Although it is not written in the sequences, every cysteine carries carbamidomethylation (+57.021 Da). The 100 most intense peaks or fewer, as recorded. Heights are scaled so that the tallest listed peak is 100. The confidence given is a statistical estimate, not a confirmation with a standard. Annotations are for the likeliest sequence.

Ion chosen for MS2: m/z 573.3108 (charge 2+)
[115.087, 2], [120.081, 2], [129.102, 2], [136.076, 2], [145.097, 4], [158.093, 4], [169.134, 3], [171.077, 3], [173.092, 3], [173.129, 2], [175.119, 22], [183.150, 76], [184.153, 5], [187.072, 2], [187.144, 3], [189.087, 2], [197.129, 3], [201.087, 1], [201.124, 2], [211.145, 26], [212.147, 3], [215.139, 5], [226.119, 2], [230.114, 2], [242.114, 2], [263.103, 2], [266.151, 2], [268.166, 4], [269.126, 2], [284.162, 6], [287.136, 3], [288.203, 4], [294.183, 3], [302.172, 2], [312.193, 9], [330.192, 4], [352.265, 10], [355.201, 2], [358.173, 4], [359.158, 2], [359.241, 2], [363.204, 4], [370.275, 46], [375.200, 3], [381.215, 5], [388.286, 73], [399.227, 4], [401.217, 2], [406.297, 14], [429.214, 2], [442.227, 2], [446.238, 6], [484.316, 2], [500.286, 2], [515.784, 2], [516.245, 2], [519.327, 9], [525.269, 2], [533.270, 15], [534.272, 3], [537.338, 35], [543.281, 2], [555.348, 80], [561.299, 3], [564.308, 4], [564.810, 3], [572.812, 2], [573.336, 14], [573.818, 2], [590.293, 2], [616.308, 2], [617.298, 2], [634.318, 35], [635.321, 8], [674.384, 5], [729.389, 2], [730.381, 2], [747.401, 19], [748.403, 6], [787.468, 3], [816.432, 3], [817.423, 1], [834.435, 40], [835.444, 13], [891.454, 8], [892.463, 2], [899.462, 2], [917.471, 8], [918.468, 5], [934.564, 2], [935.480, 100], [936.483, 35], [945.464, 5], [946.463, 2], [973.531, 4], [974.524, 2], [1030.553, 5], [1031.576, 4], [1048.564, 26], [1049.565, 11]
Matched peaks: 175.119 y1 +R; 359.241 y3 +LA; 561.299 y5 +SD; 674.384 y6 +L; 787.468 y7 +I; 973.531 y9 +GE; 173.092 b2 +TA; 230.114 b3 +G; 359.158 b4 +E; 158.093 y1-NH3; 145.097 a2; 564.308 parent-H2O^2; 564.810 parent-H2O^2+i
Candidates, best first:
1. TAGEILSDLAR | 90%
Modified residues: none | Calculated monoisotopic mass: 1144.6088 Da | Precursor mass error: -1.5 ppm | Intensity explained: 7% | Bonds covered: 7 of 10 | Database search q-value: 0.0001 | Taxon: Mycobacterium tuberculosis | Precursor neutral mass: 1144.607 Da

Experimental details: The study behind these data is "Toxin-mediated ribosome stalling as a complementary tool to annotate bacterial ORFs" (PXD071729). The sample was obtained from Mycobacterium tuberculosis H37Rv. The digesting enzyme was trypsin. The mass spectrometer was Orbitrap Eclipse.